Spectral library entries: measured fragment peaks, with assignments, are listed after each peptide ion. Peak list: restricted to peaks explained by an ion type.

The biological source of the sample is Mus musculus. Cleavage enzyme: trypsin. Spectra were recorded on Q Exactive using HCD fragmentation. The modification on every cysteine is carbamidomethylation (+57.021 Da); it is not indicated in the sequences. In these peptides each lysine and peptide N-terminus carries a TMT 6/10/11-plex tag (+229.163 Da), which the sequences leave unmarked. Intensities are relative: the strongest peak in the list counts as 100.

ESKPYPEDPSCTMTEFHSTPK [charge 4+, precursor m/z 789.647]
110.072	52 <imm(H)>
120.081	15 <imm(F)>
133.043	3 <imm(C(cam))>
207.088	4 <internal HS-H2O>
225.098	7 <internal HS>
230.170	50 <intact tag>
285.135	12 <internal FH>
331.218	4 <a1+>
342.130	11 <internal PED>
359.213	9 <b1+>
376.276	32 <y1+>
390.732	5 <y5-H2O++>
399.737	4 <y5++>
402.255	13 <b3++>
446.245	5 <b2+>
473.329	100 <y2+>
532.314	31 <b5++>
556.365	6 <y3-H2O+>
574.376	16 <y3+>
643.399	5 <y4-H2O+>
645.362	12 <b7++>
661.408	36 <y4+>
693.868	3 <b8-H2O++>
694.370	4 <b8-H2O++ isotope>
702.874	82 <b8++>
751.406	4 <b9++>
751.907	4 <b9++ isotope>
785.910	5 <b10-H2O++>
794.913	5 <b10++>
798.468	9 <y5+>
803.502	8 <b3+>
874.929	4 <b11++>
875.434	6 <b11++ isotope>
916.452	6 <b12-H2O++>
925.459	5 <b12++>
925.955	8 <b12++ isotope>
1032.996	4 <b14-NH3++>
1035.623	3 <a5+>
1063.618	8 <b5+>
1404.738	8 <b8+>
Estimated confidence: 0.99

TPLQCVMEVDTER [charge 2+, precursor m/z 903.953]
101.072	4 <imm(Q)>
112.088	4 <imm(R-NH3)>
158.093	8 <y1-NH3+>
175.119	45 <y1+>
183.149	10 <internal PL-CO>
203.103	4 <internal TE-CO>
211.144	5 <internal PL>
213.087	3 <internal TE-H2O>
230.170	100 <intact tag>
231.098	5 <internal TE>
261.091	4 <internal ME>
303.223	37 <a1+>
304.162	4 <y2+>
331.218	44 <b1+>
339.203	9 <internal PLQ>
405.210	51 <y3+>
513.361	6 <a3+>
520.238	4 <y4+>
541.356	8 <b3+>
619.305	10 <y5+>
669.414	7 <b4+>
748.349	5 <y6+>
829.448	8 <b5+>
879.389	8 <y7+>
928.514	6 <b6+>
978.456	5 <y8+>
1059.547	3 <b7+>
1138.493	5 <y9+>
1188.594	4 <b8+>
1249.521	3 <y10-NH3+>
1402.695	3 <b10+>
1476.682	14 <y12+>
1477.685	14 <y12+ isotope>
Estimated confidence: 0.99

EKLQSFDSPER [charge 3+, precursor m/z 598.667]
102.055	10 <imm(E)>
112.087	11 <imm(R-NH3)>
158.093	17 <y1-NH3+>
175.119	75 <y1+>
230.171	100 <intact tag>
286.151	10 <y2-H2O+>
331.218	12 <a1+>
358.739	17 <b2++>
359.213	19 <b1+>
415.282	18 <b3++>
479.311	28 <b4++>
592.995	4 <parent-NH3+++>
718.394	6 <y10++>
837.375	11 <y7+>
965.439	5 <y8+>
1078.520	5 <y9+>
Estimated confidence: 0.99